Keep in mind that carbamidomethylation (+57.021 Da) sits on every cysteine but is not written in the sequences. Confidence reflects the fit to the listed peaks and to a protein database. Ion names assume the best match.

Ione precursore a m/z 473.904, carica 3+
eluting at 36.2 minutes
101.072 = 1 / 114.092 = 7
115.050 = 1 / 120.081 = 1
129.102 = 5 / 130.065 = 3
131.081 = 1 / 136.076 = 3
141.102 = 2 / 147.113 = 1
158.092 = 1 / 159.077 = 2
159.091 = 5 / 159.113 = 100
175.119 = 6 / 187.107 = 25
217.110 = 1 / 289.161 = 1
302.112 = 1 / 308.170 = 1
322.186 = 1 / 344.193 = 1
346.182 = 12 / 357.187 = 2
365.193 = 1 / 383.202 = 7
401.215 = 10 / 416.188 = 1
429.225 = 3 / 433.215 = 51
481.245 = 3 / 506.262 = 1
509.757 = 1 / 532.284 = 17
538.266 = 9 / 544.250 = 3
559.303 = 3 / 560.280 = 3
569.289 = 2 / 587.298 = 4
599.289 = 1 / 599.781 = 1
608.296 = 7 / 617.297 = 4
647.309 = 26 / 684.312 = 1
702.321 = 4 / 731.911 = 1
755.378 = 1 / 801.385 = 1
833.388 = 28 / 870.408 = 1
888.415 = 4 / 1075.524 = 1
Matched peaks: 159.113 is a2+ | 433.215 is y4+ | 833.388 is y7+ | 647.309 is y6+ | 187.107 is b2+ | 532.284 is y5+ | 346.182 is y3+ | 401.215 is internal GTK[GG] | 538.266 is y8++ | 383.202 is internal GTK[GG]-H2O | 608.296 is y10-H2O++ | 175.119 is y1+ | 159.091 is imm. W | 617.297 is y10++ | 888.415 is b7+ | 429.225 is internal K[GG]W | 544.250 is internal K[GG]WD | 159.077 is internal GT | 131.081 is internal GT-CO | 217.110 is y4++ | 289.161 is y2+ | 344.193 is internal TK[GG] | 158.092 is y1-NH3+ | 1075.524 is y8+ | 870.408 is b7-H2O+ | 416.188 is y4-NH3+ | 302.112 is internal WD | 755.378 is b6-H2O+
Peptide call: SVGTK[GG]WDVSGNR [almost certain]
Theoretical neutral mass: 1418.6902 Da
Matched intensity: 85%
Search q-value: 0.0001
From protein: Bifunctional glutamate/proline--tRNA ligase (Eprs1, Q8CGC7)
Protein's organism: Mus musculus
Observed mass: 1418.690 Da
Order taken from the database: S1-V2, G3-T4

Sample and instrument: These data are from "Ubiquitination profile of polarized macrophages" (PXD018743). Material from Mus musculus was analysed. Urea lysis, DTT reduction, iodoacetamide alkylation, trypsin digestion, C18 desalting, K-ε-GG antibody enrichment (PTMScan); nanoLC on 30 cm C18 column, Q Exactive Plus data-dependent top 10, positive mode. Sample conditions: material: macrophages; treatment: vehicle (PBS); extract: K-ε-GG ubiquitin remnant peptide enrichment. The proteins underwent trypsin digestion. Peptides were fragmented with HCD.